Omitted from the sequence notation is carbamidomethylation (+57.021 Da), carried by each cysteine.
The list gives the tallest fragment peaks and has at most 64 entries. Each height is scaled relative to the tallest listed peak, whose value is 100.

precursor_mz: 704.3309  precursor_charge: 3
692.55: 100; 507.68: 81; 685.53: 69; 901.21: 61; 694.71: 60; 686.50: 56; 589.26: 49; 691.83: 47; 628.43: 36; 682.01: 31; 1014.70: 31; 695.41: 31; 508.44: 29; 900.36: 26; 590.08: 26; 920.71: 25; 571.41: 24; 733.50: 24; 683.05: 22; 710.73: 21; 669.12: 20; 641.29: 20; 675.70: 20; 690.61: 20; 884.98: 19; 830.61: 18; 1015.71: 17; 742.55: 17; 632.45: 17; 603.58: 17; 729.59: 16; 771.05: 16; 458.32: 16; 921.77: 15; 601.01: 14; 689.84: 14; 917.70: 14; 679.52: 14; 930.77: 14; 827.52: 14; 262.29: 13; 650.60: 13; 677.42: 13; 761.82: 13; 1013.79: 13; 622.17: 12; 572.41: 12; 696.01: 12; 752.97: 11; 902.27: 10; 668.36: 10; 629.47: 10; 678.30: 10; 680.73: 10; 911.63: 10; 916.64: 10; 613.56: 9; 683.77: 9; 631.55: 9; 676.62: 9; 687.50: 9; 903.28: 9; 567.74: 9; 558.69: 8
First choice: GDM[Oxidation]SSNPAKETFTTGLDAPR
Conf.: 0.90
Chemical formula: C87H139N25O34S | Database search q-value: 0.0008 | Protein match: Tenascin (TNC, P24821) | Position in protein: 878-897 | Precursor neutral mass: 2109.971 Da | Stretches of unproven order: D2-A8, K9-T11, P19-R20
Ion assignments:
| m/z | ion |
|---|---|
| 458.32 | y4 |
| 567.74 | b11²⁺ |
| 571.41 | y5 |
| 572.41 | y5 13C |
| 628.43 | y6 |
| 629.47 | y6 13C |
| 668.36 | y12²⁺ |
| 685.53 | y19³⁺ |
| 691.83 | b13²⁺ |
| 742.55 | b14²⁺ |
| 771.05 | b15²⁺ |
| 827.52 | b16²⁺ |
| 830.61 | y8 |
| 884.98 | b17²⁺ |
| 920.71 | b18²⁺ |

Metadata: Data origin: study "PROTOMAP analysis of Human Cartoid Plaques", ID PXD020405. The biological source of the sample is Homo sapiens. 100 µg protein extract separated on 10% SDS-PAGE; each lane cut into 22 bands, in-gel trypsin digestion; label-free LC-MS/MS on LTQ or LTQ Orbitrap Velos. The sample: material: carotid atherosclerotic plaque tissue; clinical group: carotid atherosclerosis; method: SDS-PAGE in-gel tryptic digest, label-free LC-MS/MS; fraction: gel band 1. Cleavage enzyme: trypsin. Spectra were acquired by CID fragmentation. Fragment masses are of low resolution, good to about 0.5 m/z.